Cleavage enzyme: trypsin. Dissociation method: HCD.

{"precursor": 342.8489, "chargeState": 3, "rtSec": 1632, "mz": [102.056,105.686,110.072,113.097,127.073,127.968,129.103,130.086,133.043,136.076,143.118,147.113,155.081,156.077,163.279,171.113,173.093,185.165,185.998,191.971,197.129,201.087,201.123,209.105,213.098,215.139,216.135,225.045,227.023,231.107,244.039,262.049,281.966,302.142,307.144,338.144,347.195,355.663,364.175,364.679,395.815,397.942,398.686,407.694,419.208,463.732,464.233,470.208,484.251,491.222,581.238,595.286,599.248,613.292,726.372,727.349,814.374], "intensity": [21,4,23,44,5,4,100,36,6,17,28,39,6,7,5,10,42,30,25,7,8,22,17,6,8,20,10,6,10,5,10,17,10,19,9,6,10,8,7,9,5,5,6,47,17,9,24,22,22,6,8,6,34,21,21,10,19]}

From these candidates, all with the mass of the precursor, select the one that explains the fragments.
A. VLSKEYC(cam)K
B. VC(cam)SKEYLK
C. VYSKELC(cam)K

The peptide is VLSKEYC(cam)K (A). b and y ions with a match: 9 for A, 2 for B and 3 for C.

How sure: 99%
What each peak is: 102.056 [imm E] | 129.103 [y1-H2O] | 130.086 [y1-NH3] | 133.043 [imm C(cam)] | 136.076 [imm Y] | 147.113 [y1] | 185.165 [a2] | 307.144 [y2] | 355.663 [y5-NH3^2] | 364.175 [y5^2] | 398.686 [y6-H2O^2] | 407.694 [y6^2] | 464.233 [y7^2] | 470.208 [y3] | 581.238 [y4-H2O] | 599.248 [y4] | 727.349 [y5] | 814.374 [y6]